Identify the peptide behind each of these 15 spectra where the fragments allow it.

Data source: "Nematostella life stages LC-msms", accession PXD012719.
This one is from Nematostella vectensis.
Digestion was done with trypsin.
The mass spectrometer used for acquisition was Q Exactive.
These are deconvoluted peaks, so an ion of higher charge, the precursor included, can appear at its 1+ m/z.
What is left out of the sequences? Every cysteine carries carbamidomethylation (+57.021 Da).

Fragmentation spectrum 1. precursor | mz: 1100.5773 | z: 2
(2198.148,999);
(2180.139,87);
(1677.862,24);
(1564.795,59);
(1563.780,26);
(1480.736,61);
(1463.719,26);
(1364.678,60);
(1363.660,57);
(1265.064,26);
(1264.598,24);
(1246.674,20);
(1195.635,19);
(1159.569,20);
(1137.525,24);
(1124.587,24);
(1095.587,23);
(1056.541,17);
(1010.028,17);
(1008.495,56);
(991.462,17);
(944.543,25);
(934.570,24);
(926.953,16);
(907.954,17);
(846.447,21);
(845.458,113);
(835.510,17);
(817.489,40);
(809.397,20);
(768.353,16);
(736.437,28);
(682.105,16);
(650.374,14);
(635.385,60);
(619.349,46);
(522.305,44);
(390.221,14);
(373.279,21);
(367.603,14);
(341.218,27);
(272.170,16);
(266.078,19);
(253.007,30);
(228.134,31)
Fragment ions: nothing assigned
Possible peptides: not identified

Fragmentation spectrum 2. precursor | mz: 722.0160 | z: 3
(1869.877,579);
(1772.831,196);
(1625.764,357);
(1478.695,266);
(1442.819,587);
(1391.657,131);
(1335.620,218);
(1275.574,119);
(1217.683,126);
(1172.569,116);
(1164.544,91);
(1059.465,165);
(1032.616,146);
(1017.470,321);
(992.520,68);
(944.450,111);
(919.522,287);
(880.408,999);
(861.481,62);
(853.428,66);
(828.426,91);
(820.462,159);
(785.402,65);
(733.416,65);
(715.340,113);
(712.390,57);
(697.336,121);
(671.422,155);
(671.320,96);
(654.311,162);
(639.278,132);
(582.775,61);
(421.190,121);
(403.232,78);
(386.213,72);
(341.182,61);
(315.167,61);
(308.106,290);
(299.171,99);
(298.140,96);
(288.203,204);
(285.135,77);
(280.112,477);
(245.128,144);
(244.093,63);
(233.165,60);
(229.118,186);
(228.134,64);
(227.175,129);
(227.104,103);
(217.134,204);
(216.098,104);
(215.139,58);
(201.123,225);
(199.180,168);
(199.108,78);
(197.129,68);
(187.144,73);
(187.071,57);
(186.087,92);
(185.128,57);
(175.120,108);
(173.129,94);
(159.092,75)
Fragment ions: nothing assigned
Possible peptides: not identified

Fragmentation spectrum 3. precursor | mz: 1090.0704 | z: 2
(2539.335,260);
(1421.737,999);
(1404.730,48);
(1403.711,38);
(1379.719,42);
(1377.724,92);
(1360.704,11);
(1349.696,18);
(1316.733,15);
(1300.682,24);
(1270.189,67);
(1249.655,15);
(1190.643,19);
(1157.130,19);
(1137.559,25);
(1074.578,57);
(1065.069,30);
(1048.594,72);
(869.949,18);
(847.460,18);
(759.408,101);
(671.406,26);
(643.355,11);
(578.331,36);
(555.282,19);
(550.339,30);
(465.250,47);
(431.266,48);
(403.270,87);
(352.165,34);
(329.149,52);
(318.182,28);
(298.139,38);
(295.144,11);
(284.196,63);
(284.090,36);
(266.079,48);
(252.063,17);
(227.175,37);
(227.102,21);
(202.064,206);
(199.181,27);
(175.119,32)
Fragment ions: nothing assigned
Possible peptides: unknown

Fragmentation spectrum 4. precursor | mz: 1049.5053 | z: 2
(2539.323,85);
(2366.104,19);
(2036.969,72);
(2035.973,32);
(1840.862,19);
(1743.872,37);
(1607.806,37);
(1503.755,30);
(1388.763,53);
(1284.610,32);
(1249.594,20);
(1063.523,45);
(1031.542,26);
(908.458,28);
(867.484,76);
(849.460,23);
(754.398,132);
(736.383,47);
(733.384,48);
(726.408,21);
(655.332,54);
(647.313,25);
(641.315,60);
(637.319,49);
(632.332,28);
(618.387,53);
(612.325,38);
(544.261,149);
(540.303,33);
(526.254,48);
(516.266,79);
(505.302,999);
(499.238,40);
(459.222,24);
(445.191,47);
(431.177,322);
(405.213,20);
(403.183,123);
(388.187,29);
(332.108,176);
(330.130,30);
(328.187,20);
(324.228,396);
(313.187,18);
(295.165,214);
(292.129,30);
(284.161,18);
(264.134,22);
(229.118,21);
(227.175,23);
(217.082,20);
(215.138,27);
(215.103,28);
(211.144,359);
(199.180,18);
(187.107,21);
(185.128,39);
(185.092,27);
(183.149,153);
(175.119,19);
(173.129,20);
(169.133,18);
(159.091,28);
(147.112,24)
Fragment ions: nothing assigned
Possible peptides: unassigned

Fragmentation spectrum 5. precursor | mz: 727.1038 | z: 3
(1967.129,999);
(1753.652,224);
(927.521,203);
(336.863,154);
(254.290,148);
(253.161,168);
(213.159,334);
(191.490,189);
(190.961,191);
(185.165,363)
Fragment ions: {"927.521": "y16^2", "1967.129": "y17", "213.159": "b2", "185.165": "a2"}
Possible peptides:
* LVIDVEERLEEIVLGVLIK - about even, 60%

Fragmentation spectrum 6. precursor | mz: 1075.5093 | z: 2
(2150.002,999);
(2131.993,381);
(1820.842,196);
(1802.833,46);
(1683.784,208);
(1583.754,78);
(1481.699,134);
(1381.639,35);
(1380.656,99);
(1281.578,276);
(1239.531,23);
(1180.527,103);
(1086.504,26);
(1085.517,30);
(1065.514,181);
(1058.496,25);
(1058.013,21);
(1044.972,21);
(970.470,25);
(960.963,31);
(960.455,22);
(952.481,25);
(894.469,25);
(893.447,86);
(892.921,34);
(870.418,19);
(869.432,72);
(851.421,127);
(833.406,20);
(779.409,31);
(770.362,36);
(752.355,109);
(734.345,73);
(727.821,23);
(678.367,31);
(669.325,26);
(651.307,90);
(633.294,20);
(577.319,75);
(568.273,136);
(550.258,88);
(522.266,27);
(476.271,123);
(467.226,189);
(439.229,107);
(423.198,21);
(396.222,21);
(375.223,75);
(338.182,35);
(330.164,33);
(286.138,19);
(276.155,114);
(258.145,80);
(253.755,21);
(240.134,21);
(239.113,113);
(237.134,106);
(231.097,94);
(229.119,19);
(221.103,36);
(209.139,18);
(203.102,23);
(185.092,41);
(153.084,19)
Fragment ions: nothing assigned
Possible peptides: unassigned

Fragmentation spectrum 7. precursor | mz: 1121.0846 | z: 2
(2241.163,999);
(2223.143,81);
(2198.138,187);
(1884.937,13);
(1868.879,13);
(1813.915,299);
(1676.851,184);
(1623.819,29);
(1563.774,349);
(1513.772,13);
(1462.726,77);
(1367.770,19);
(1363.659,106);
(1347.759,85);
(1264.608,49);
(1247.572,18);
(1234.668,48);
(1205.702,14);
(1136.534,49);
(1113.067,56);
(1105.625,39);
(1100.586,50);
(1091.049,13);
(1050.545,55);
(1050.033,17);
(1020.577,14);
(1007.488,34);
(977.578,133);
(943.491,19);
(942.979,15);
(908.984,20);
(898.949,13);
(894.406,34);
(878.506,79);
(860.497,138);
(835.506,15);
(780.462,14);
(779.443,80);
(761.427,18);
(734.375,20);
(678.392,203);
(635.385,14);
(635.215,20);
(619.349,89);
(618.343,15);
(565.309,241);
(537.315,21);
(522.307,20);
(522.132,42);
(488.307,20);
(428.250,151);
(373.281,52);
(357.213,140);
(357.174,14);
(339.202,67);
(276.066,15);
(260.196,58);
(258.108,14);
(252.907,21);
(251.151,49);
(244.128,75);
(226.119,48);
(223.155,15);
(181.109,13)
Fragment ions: nothing assigned
Possible peptides: no peptide assigned

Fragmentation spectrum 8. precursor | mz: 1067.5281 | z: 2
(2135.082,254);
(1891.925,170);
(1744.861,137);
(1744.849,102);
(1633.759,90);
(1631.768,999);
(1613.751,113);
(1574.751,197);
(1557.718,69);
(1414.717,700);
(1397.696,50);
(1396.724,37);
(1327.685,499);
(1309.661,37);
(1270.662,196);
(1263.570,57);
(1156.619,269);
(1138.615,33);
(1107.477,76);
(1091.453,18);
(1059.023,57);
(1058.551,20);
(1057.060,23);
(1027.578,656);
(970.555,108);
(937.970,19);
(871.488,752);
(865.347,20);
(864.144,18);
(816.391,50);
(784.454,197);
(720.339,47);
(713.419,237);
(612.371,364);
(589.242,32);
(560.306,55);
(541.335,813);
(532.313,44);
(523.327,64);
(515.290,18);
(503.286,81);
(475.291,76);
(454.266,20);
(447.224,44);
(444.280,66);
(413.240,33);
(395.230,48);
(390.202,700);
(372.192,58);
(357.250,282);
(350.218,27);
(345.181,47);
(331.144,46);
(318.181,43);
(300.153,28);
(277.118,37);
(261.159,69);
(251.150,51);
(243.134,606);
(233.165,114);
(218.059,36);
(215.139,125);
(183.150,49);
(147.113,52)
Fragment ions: nothing assigned
Possible peptides: unassigned

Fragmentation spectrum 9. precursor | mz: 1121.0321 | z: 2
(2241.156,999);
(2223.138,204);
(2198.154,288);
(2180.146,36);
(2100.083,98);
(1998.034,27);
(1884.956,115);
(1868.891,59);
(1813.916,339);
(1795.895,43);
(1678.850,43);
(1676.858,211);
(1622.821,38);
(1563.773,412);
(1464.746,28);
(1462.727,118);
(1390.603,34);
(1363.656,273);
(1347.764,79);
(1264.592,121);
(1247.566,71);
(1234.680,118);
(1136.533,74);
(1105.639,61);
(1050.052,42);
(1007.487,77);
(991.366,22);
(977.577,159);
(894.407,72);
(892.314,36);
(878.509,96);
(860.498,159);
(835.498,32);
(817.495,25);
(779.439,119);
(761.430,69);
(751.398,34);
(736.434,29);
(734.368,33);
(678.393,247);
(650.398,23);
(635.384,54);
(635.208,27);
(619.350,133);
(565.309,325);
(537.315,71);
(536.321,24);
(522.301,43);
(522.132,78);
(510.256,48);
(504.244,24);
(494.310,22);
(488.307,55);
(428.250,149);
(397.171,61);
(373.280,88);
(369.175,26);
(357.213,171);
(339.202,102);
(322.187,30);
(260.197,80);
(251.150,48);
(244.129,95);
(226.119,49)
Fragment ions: nothing assigned
Possible peptides: no confident match

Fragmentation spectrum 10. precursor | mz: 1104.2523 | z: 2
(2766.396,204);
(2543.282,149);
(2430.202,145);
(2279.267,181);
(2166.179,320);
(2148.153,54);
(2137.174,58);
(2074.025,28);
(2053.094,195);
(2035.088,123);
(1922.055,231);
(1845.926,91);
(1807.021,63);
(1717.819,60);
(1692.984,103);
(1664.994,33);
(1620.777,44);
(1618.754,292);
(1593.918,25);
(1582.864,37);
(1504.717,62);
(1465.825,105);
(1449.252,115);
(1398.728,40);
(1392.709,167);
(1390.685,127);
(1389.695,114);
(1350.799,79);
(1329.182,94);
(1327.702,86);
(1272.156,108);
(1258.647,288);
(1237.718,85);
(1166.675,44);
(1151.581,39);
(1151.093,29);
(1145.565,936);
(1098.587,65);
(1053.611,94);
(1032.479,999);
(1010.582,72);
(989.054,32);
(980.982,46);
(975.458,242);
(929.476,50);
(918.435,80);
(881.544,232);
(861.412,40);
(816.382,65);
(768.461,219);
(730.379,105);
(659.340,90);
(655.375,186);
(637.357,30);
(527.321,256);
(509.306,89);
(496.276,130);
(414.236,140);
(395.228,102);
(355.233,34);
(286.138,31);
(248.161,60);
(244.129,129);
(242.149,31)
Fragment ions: nothing assigned
Possible peptides: not identified

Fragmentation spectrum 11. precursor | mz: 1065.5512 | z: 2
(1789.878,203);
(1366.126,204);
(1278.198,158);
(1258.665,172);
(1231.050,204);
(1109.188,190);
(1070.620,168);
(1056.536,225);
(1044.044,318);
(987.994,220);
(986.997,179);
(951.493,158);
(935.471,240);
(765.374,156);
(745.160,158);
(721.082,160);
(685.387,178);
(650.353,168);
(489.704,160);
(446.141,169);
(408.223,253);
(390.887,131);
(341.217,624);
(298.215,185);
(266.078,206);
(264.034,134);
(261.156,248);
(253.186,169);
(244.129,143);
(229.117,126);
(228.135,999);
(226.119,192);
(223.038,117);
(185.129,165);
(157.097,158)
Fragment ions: nothing assigned
Possible peptides: no reliable match

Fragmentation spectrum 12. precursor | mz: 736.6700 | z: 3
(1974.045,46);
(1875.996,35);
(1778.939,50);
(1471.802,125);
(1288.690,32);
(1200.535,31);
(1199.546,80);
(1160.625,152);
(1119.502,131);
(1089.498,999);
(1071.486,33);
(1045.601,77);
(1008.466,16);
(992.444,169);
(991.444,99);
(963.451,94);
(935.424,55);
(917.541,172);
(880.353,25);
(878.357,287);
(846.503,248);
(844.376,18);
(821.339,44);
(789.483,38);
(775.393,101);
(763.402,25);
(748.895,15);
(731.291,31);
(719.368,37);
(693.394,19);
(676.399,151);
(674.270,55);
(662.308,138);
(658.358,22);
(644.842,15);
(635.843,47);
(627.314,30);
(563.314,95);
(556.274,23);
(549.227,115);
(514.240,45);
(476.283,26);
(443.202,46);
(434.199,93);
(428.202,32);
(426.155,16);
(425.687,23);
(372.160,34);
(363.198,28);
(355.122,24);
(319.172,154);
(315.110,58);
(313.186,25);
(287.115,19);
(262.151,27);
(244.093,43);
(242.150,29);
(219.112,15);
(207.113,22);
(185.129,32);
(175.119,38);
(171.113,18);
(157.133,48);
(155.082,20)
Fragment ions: {"175.119": "y1", "262.151": "y2", "319.172": "y3", "434.199": "y4", "549.227": "y5", "662.308": "y6", "775.393": "y7", "935.424": "y8", "992.444": "y9", "1089.498": "y10", "443.202": "b4", "514.240": "b5", "674.270": "b6", "821.339": "b7", "878.357": "b8", "991.444": "b9", "1119.502": "b10", "1071.486": "y10-18", "1200.535": "y11-17", "207.113": "a2", "963.451": "a9", "155.082": "PG internal", "171.113": "GL internal", "242.150": "LQ internal", "315.110": "PGC internal"}
Possible peptides:
* FSHAACFGLQPGCLLDDGSR - almost certain, 99%
Backbone bonds with an ion: 16 of 19 | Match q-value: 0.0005 | Protein match: Peptidase M3A/M3B catalytic domain-containing protein (NEMVEDRAFT_v1g178888, A7RJZ8) | Location: 408-427

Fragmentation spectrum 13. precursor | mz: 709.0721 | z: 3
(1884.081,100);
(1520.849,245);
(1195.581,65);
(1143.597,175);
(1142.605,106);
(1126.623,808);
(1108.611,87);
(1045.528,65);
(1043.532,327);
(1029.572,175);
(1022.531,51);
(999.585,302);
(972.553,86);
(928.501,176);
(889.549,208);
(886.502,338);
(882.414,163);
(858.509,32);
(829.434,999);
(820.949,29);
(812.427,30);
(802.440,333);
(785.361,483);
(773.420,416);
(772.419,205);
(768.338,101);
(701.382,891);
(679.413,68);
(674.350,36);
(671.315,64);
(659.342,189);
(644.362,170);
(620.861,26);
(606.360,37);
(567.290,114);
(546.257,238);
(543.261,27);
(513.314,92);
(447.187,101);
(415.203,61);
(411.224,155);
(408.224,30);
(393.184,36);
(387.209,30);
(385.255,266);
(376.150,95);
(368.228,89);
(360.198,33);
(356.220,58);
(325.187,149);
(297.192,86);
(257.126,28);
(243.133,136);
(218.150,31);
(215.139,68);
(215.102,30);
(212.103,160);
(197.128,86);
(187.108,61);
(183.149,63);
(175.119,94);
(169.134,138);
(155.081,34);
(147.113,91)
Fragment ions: {"147.113": "y1", "218.150": "y2", "802.440": "y8", "972.553": "y10", "1029.572": "y11", "1126.623": "y12", "674.350": "b6", "773.420": "b7", "387.209": "b7^2", "886.502": "b8", "999.585": "b9", "1108.611": "y12-18", "858.509": "a8", "212.103": "PGG internal", "257.126": "GAQ internal", "325.187": "LPGG internal", "376.150": "PYD internal", "447.187": "PYDA internal", "546.257": "PYDAV internal", "659.342": "PYDAVI internal"}
Possible peptides:
* KVPYDAVILPGGLTGAQNLAK - almost certain, 99%
Backbone bonds with an ion: 9 of 20 | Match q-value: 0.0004 | Protein match: DJ-1/PfpI domain-containing protein (NEMVEDRAFT_v1g190290, A7SJ12) | Location: 67-87

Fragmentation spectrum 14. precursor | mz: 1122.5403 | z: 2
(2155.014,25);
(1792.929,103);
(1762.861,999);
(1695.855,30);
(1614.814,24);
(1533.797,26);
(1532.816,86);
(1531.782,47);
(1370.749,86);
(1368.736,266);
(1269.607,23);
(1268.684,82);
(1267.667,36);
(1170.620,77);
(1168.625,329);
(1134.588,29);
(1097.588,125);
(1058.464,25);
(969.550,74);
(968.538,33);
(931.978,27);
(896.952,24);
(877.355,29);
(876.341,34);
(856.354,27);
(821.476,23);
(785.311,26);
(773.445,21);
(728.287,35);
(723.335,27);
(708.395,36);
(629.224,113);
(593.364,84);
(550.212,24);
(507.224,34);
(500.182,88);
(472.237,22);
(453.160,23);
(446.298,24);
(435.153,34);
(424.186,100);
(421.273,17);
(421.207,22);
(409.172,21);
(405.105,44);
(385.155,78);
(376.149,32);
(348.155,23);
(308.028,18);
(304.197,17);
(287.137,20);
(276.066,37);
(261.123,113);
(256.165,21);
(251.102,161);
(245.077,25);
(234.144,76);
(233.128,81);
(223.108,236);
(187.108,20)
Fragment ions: {"234.144": "y2", "446.298": "y4", "593.364": "y5", "708.395": "y6", "821.476": "y7", "968.538": "y8", "1097.588": "y9", "1168.625": "y10", "1368.736": "y12", "1531.782": "y13", "251.102": "b2", "453.160": "b4", "550.212": "b5", "876.341": "b7", "435.153": "b4-18", "223.108": "a2", "348.155": "AEF internal", "376.149": "DPY internal", "424.186": "PYY internal"}
Possible peptides:
* SYSDPYYTVAEFLDFLVSK - almost certain, 99%
Backbone bonds with an ion: 13 of 18 | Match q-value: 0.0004 | Protein match: Phosphoinositide phospholipase C (NEMVEDRAFT_v1g103663, A7S421) | Location: 25-43

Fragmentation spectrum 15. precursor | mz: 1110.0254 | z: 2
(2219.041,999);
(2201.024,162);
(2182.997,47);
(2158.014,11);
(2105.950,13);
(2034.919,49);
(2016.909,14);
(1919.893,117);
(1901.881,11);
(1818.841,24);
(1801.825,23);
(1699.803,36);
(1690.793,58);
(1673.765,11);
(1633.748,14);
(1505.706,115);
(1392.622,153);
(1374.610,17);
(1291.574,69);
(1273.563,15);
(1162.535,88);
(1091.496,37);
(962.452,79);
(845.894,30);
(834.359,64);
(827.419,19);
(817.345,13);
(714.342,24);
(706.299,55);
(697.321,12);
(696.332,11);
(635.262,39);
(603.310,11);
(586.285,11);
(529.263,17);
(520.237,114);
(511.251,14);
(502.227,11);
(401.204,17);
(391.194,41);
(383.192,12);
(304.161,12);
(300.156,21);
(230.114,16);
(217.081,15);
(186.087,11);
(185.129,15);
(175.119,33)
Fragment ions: {"175.119": "y1", "304.161": "y2", "391.194": "y3", "520.237": "y4", "635.262": "y5", "706.299": "y6", "834.359": "y7", "962.452": "y8", "1091.496": "y9", "1162.535": "y10", "1291.574": "y11", "1392.622": "y12", "1505.706": "y13", "1633.748": "y14", "1690.793": "y15", "845.894": "y15^2", "1818.841": "y16", "1919.893": "y17", "2034.919": "y18", "2105.950": "y19", "185.129": "b2", "300.156": "b3", "401.204": "b4", "529.263": "b5", "586.285": "b6", "714.342": "b7", "827.419": "b8", "1699.803": "b16", "502.227": "y4-18", "1273.563": "y11-18", "1374.610": "y12-18", "1673.765": "y15-17", "1801.825": "y16-17", "1901.881": "y17-18", "2016.909": "y18-18", "383.192": "b4-18", "511.251": "b5-18", "696.332": "b7-18", "697.321": "b7-17", "2219.041": "precursor", "186.087": "QG internal", "217.081": "DT internal", "230.114": "TQ internal"}
Possible peptides:
* LADTQGQLTEAEKQADESER - almost certain, 99%
Backbone bonds with an ion: 19 of 19 | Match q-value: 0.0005 | Protein match: Tropomyosin (NEMVEDRAFT_v1g237239, Q6S5G5) | Location: 64-83